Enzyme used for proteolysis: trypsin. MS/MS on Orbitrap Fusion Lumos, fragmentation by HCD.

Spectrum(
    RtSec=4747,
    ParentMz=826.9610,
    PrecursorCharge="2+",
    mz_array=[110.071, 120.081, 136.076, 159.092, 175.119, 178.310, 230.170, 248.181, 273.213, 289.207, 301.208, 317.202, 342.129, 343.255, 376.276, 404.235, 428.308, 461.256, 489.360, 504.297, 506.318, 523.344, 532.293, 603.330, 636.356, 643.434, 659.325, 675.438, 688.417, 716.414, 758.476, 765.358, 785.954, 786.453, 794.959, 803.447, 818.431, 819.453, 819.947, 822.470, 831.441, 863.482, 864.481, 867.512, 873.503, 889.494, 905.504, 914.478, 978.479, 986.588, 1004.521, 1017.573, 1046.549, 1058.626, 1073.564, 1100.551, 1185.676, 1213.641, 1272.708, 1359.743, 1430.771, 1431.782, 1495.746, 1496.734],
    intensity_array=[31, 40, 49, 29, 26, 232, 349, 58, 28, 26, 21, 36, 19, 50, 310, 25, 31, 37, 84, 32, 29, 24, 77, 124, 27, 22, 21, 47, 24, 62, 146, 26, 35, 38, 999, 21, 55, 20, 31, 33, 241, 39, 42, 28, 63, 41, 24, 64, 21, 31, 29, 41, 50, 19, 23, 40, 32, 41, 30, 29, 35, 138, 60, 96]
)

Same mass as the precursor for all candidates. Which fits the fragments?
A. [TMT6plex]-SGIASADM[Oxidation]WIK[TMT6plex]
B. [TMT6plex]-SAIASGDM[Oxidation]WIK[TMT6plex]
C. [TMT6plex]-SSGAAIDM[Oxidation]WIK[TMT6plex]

C - [TMT6plex]-SSGAAIDM[Oxidation]WIK[TMT6plex].

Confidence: 99%
Annotated peaks: precursor-CH4SO 2+ = 794.959 | intact tag = 230.170 | y1 = 376.276 | b7 = 831.441 | y4-CH4SO = 758.476 | b5 = 603.330 | y2 = 489.360 | b4 = 532.293 | b8-CH4SO = 914.478 | y5-CH4SO = 873.503 | b6 = 716.414 | y3 = 675.438 | b10-CH4SO = 1213.641 | b9-CH4SO = 1100.551 | b3 = 461.256 | b1 = 317.202 | y4 = 822.470 | y9-CH4SO = 1185.676 | a4 = 504.297 | y6-CH4SO = 986.588 | y10-CH4SO = 1272.708 | immonium W = 159.092 | a1 = 289.207 | b2 = 404.235 | a6 = 688.417 | a7 = 803.447 | b8 = 978.479